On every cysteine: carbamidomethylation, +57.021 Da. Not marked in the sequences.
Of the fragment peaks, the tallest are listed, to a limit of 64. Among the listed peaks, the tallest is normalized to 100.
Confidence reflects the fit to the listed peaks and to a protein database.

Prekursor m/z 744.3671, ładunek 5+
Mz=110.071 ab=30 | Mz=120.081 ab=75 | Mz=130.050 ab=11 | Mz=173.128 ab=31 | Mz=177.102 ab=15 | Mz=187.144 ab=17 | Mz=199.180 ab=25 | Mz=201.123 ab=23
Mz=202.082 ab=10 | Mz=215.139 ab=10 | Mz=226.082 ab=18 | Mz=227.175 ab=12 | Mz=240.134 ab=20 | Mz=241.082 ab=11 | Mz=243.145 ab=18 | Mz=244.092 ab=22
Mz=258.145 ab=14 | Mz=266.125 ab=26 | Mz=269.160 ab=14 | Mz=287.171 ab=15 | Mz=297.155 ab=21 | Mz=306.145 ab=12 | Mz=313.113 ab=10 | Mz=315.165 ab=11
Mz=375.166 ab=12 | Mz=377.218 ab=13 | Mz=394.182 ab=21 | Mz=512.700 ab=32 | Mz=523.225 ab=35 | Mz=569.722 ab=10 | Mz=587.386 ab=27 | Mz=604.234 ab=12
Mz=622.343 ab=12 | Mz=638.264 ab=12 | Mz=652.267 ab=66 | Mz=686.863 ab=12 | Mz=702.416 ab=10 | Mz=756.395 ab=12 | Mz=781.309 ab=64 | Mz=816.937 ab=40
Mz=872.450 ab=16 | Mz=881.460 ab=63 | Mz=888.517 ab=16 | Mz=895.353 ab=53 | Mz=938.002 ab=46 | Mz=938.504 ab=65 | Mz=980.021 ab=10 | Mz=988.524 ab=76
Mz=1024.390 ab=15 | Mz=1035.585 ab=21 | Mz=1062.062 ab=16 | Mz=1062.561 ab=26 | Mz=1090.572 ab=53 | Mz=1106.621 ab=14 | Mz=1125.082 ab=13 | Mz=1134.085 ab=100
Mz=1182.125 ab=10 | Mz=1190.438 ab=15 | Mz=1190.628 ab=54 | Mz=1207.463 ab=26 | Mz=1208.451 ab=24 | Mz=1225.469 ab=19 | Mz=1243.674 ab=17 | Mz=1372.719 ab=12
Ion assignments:
587.386	y5
702.416	y6 +D
888.517	y8 +SV
1035.585	y9 +F
1106.621	y10 +A
1243.674	y11 +H
622.343	y11++
1372.719	y12 +E
686.863	y12++
816.937	y14++ +FL
881.460	y15++ +E
938.002	y16++ +L
988.524	y17++ +T
1062.062	y18++ +F
1090.572	y19++ +G
1134.085	y20++ +S
756.395	y20+++
1190.628	y21++ +L
266.125	b2 +HQ
394.182	b3 +Q
523.225	b4 +E
652.267	b5 +E
781.309	b6 +E
895.353	b7 +N
1024.390	b8 +E
512.700	b8++
569.722	b10++ +GG
1225.469	b11 +S
201.123	y2-NH3
872.450	y15-H2O++
980.021	y17-NH3++
1125.082	y20-H2O++
1182.125	y21-NH3++
1207.463	b11-H2O
1208.451	b11-NH3
604.234	b11-H2O++
187.144	internal TL-CO
199.180	internal IL-CO
202.082	internal GGS
215.139	internal TL
226.082	internal EN-H2O
227.175	internal IL
240.134	internal GSI-H2O
244.092	internal EN
258.145	internal GSI
306.145	internal GFT
315.165	internal GGSI
110.071	Imm-H
120.081	Imm-F
938.504	y16++ isotope
1062.561	y18++ isotope
Top hit: HQQEEENEGGSILSGFTLEFLEHAFSVDKQIAK
Certainty: very high, 99%
Modifications: none; Calculated monoisotopic mass: 3716.7958 Da; Matched intensity: 88%; Backbone bonds with an ion: 24 of 32; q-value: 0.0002; From protein: Glycinin G1 (GY1, P04776); Protein positions: 209-241

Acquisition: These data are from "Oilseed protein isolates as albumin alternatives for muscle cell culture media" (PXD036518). Sample details: organism: Glycine max; material: soybean protein isolate; extract: alkaline extraction, acid precipitation, soluble at pH 7.2, ultrafiltration 3 kDa. Digestion protease: trypsin. Instrument = Orbitrap Exploris 480; fragmentation = HCD.